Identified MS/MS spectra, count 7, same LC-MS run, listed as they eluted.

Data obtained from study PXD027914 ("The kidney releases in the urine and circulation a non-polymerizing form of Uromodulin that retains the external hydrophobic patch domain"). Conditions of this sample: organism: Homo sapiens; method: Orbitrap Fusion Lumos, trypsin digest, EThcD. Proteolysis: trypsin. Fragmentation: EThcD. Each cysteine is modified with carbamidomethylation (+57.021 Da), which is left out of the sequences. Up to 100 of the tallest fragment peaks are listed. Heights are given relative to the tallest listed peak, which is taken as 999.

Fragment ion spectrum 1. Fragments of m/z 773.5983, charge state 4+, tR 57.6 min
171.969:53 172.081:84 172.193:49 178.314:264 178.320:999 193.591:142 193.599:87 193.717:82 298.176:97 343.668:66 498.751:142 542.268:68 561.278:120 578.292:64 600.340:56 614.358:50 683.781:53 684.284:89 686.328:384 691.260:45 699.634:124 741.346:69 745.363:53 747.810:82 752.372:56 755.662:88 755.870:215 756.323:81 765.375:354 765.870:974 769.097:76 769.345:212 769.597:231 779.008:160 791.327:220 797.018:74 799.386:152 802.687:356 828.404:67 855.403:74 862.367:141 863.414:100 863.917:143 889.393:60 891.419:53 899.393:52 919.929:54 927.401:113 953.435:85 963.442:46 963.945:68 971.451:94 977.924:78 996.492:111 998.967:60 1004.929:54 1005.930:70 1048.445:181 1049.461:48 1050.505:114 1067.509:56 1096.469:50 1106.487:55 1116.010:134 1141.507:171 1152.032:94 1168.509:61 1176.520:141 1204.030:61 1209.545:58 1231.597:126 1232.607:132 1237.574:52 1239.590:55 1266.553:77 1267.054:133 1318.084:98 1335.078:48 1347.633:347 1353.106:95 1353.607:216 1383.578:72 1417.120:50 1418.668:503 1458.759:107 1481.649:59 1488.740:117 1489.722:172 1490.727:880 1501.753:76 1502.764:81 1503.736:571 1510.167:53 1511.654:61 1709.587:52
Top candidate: GVSYHDDAAYASEQSPTGTASPAAAPNACPK
How sure: near certain, 99%
Assigned peaks: 686.328 y6, 769.597 prec-NH3⁴⁺ M+1, 791.327 c7, 1353.607 c28²⁺ M+1, 755.870 y16²⁺, 769.345 prec-NH3⁴⁺, 1048.445 b21²⁺, 799.386 y17²⁺, 863.917 y18²⁺ M+1, 498.751 y10²⁺, 1176.520 c24²⁺, 862.367 c8, 1116.010 z23²⁺, 1267.054 z26²⁺ M+1, 561.278 c5, 927.401 c18²⁺, 996.492 y10, 863.414 y18²⁺, 1353.106 c28²⁺, 971.451 y20²⁺, 747.810 b14²⁺, 756.323 c14²⁺, 977.924 c19²⁺, 1266.553 z26²⁺, 769.097 prec-H2O⁴⁺, 855.403 z18²⁺, 1383.578 c13, 741.346 z7, 963.945 z20²⁺ M+1, 542.268 y11²⁺, 828.404 y8, 343.668 y6²⁺, 998.967 z21²⁺, 1481.649 c30²⁺, 1067.509 z11, 1239.590 z13, 1004.929 b20²⁺, 919.929 z19²⁺, 683.781 b13²⁺, 1096.469 c10, 1335.078 z27²⁺, 963.442 z20²⁺

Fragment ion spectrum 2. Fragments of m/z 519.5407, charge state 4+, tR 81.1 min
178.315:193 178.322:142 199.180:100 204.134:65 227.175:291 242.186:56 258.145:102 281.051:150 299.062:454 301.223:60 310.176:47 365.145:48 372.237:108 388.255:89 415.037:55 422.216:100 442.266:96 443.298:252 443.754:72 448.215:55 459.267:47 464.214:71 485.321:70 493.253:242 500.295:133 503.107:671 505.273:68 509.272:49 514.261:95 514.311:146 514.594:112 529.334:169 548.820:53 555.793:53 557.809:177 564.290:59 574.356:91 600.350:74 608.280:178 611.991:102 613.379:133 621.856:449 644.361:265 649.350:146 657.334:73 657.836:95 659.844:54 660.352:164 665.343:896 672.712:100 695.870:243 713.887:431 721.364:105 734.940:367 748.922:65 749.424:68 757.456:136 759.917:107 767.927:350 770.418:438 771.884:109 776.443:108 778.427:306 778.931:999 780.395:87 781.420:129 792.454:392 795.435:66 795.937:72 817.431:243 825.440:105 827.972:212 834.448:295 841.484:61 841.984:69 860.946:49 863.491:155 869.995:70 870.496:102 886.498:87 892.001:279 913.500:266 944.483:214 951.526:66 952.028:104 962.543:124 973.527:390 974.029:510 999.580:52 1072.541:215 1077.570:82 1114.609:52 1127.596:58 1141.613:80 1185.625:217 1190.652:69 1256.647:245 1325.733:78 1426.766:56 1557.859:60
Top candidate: LKPSDKAELDKLLDAAGYK
How sure: near certain, 99%
Assigned peaks: 974.029 c18²⁺ M+1, 621.856 c11²⁺, 792.454 c14²⁺, 973.527 c18²⁺, 734.940 c13²⁺, 767.927 y14²⁺, 834.448 z8, 892.001 c17²⁺, 443.298 c4, 817.431 z15²⁺, 695.870 z13²⁺, 493.253 z5, 827.972 c15²⁺, 608.280 z6, 557.809 c10²⁺, 660.352 z12²⁺, 863.491 c16²⁺, 757.456 c7, 500.295 c9²⁺, 962.543 z9, 759.917 z14²⁺, 825.440 y15²⁺, 721.364 z7, 611.991 y17³⁺, 422.216 z4, 442.266 internal KAEL, 886.498 c8, 1077.570 z10, 443.754 c8²⁺, 1190.652 z11, 242.186 b2, 659.844 y12-NH3²⁺, 999.580 c9, 1114.609 c10, 509.272 y5, 860.946 z16²⁺, 310.176 y2

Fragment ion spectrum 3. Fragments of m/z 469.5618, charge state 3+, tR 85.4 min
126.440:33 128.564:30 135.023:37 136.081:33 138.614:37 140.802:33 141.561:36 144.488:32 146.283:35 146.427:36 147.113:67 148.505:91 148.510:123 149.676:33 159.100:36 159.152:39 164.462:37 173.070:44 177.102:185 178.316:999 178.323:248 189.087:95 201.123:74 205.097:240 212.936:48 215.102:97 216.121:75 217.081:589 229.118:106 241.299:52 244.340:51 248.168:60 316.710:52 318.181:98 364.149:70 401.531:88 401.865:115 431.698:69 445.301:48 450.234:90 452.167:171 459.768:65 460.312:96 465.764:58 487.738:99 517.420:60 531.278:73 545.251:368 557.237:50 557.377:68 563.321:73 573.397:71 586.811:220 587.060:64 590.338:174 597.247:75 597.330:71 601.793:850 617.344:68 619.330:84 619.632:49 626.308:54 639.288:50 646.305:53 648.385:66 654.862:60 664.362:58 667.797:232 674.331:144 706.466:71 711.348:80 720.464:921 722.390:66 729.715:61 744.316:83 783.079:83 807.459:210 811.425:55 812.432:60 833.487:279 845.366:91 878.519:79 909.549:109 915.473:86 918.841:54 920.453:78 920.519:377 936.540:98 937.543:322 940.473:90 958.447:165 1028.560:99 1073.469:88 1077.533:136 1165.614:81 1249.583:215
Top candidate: GFIDLTFEHDGR
How sure: near certain, 99%
Assigned peaks: 601.793 y10²⁺, 545.251 y9²⁺, 205.097 b2, 1249.583 c11, 177.102 a2, 958.447 z8, 1077.533 c9, 401.865 y10³⁺ M+1, 487.738 y8²⁺, 318.181 b3, 845.366 z7, 940.473 c8, 450.234 c4, 1073.469 z9, 401.531 y10³⁺, 744.316 z6, 597.247 z5, 216.121 z2, 563.321 c5, 664.362 c6, 811.425 c7, 159.100 z1
Another precursor seems to contribute: SEFLSLIK (2+, m/z 468.77): 147.113 y1, 217.081 b2, 364.149 b3, 460.312 y4, 573.397 y5, 720.464 y6

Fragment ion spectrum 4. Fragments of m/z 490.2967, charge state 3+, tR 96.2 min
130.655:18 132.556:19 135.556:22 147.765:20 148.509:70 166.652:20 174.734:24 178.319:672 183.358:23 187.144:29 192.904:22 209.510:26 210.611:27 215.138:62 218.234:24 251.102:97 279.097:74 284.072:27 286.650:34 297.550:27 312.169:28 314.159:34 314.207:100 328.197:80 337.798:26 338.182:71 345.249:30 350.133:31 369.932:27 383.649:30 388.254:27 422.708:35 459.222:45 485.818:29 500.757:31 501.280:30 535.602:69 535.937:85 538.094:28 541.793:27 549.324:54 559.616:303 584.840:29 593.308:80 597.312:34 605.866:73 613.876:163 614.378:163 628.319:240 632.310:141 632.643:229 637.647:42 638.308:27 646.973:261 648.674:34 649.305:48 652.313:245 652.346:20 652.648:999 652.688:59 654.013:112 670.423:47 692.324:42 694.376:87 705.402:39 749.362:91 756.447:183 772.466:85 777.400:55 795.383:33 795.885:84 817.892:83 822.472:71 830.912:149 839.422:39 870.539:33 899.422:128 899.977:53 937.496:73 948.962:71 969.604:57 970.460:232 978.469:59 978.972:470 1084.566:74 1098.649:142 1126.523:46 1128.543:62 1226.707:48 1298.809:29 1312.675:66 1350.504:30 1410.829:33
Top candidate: LELLIDRVEQLK
How sure: very likely, 90%
Assigned peaks: 756.447 z6, 613.876 y10²⁺, 614.378 y10²⁺ M+1, 1098.649 c9, 772.466 y6, 605.866 z10²⁺, 215.138 a2, 969.604 c8, 549.324 z9²⁺, 1226.707 c10, 870.539 c7, 501.280 z4, 388.254 y3

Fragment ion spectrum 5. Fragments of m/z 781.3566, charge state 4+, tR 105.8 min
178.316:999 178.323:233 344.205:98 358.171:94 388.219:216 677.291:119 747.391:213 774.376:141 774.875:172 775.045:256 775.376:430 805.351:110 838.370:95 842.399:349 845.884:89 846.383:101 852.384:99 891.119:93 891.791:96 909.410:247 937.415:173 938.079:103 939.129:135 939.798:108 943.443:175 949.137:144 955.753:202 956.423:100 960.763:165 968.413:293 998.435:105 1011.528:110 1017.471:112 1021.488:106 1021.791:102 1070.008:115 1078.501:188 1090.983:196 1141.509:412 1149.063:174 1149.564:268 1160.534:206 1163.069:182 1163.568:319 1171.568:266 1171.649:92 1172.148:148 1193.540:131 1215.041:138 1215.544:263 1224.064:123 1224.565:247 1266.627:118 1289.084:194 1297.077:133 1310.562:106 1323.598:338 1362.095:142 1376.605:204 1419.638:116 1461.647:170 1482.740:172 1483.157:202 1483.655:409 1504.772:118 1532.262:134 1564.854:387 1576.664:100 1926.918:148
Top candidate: LEAGCEQYDLHQDLQHPETFYMLER
How sure: near certain, 99%
Assigned peaks: 1141.509 c19²⁺, 1483.655 c24²⁺ M+1, 842.399 z6, 968.413 c8, 1215.544 c20²⁺ M+1, 909.410 c15²⁺, 1224.565 z19²⁺ M+1, 388.219 c4, 1376.605 y21²⁺, 1483.157 c24²⁺, 1090.983 c18²⁺, 1078.501 z17²⁺, 943.443 z7, 774.875 z12²⁺ M+1, 1461.647 c12, 960.763 y23³⁺, 1362.095 c22²⁺, 774.376 z12²⁺, 1215.041 c20²⁺, 1224.064 z19²⁺, 677.291 c6, 805.351 c7, 998.435 z24³⁺, 1576.664 c13

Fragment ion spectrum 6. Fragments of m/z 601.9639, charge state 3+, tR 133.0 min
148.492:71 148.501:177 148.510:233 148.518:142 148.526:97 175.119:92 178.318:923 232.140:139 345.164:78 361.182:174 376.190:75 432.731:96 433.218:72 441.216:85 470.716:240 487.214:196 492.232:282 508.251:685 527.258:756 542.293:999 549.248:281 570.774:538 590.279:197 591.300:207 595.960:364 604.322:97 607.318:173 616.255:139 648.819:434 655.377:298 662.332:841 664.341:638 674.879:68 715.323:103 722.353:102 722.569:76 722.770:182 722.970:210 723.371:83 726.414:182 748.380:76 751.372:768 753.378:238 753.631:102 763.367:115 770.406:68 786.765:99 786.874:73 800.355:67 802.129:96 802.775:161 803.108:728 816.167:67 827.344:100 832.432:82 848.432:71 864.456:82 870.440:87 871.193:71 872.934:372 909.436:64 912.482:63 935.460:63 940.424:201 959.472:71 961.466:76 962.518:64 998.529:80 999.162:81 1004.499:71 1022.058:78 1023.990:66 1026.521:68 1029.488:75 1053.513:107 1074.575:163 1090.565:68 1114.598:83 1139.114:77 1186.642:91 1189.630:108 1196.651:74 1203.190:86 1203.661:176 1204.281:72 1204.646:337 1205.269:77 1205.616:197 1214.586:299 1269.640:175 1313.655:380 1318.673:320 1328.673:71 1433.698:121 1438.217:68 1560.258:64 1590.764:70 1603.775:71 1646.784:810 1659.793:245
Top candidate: QEPDEVEILSGVFEGR
How sure: near certain, 99%
Assigned peaks: 1646.784 c15, 751.372 y7, 508.251 y4, 664.341 y6, 1313.655 c12, 595.960 prec-H2O³⁺, 1318.673 z12, 1214.586 c11, 492.232 z4, 1659.793 z15, 591.300 z5, 940.424 b8, 487.214 c4, 361.182 y3, 607.318 y5, 616.255 c5, 232.140 y2, 1433.698 z13, 1189.630 z11, 1053.513 b9, 715.323 c6, 827.344 b7, 432.731 y8²⁺, 175.119 y1, 864.456 y8, 345.164 z3, 376.190 y7²⁺, 848.432 z8, 1090.565 z10

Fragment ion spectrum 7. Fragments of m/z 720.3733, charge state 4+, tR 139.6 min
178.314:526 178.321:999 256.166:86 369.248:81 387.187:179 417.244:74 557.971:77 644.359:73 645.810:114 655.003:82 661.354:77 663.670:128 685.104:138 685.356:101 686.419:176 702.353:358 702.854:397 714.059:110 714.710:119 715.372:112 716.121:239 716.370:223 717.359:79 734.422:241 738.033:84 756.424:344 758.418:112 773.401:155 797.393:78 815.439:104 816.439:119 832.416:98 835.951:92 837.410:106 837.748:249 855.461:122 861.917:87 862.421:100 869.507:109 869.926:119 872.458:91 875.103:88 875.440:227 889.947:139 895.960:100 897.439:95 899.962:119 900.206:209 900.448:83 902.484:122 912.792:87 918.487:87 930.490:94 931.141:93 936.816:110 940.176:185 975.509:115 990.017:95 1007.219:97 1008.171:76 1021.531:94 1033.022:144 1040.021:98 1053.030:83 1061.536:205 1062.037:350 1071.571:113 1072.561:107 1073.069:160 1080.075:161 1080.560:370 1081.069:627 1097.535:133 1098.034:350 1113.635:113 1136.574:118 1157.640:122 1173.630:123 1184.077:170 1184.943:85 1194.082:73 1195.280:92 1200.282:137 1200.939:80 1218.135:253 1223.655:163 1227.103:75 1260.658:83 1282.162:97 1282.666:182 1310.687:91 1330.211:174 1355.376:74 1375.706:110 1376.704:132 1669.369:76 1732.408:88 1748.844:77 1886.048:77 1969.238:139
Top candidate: AAIIGAATDEVKEIESQYASGLVTQGEK
How sure: near certain, 99%
Assigned peaks: 1062.037 c21²⁺ M+1, 756.424 y7-H2O, 1218.135 c24²⁺, 837.748 y24³⁺ M+1, 716.121 prec-NH3⁴⁺, 875.440 y25³⁺ M+1, 716.370 prec-NH3⁴⁺ M+1, 1061.536 c21²⁺, 1282.666 c25²⁺ M+1, 686.419 c8, 1033.022 c20²⁺, 1097.535 z20²⁺, 1157.640 c12, 869.926 y16²⁺, 1136.574 z11, 975.509 z18²⁺, 758.418 z7, 837.410 y24³⁺, 815.439 z8, 862.421 z16²⁺ M+1, 1040.021 z19²⁺, 1282.162 c25²⁺, 930.490 c10, 931.141 z27³⁺, 1310.687 c26²⁺, 872.458 c17²⁺, 875.103 y25³⁺, 918.487 y9, 912.792 y26³⁺, 861.917 z16²⁺, 256.166 b3, 1053.030 b21²⁺, 369.248 b4, 797.393 z15²⁺, 661.354 y6, 1227.103 y23²⁺